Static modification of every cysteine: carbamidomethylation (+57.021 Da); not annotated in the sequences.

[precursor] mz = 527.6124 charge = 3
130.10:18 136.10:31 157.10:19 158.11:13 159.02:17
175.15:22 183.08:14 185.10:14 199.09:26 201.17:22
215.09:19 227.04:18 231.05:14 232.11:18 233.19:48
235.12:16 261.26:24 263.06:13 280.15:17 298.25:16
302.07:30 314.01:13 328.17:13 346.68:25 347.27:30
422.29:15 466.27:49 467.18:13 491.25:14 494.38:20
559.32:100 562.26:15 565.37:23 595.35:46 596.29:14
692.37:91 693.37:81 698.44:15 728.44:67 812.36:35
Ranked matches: {"FITEALTLPEAYGR": "99%"}
Formula: C73H113N17O22; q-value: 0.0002; Protein match: NmrA-like domain-containing protein (AB1Y20_003022, A0AB34JDD6); Location: 234-247; Species: Prymnesium parvum; Precursor neutral mass: 1579.815 Da; Stretches of unproven order: F1-I2, T3-E4, L6-L8, A11-Y12
Fragment assignments: 692.37 = y6 | 466.27 = y4 | 233.19 = a2 | 595.35 = y5 | 136.10 = Imm-Y | 346.68 = y6^2 | 261.26 = b2 | 175.15 = y1 | 157.10 = y1-18 | 232.11 = y2 | 298.25 = y5^2 | 562.26 = b5 | 491.25 = b4 | 596.29 = y5+i | 467.18 = y4+i

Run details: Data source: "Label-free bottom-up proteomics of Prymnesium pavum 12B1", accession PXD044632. Organism: Prymnesium parvum. Experimental condition: strain: 12B1; material: lyophilized cell pellet; extract: tryptic peptides (urea/SDS lysate). The peptides come from proteins digested with trypsin. MS2 spectra: HCD, acquired on Orbitrap Fusion. Low-resolution MS/MS; allow 0.5 m/z on fragment masses.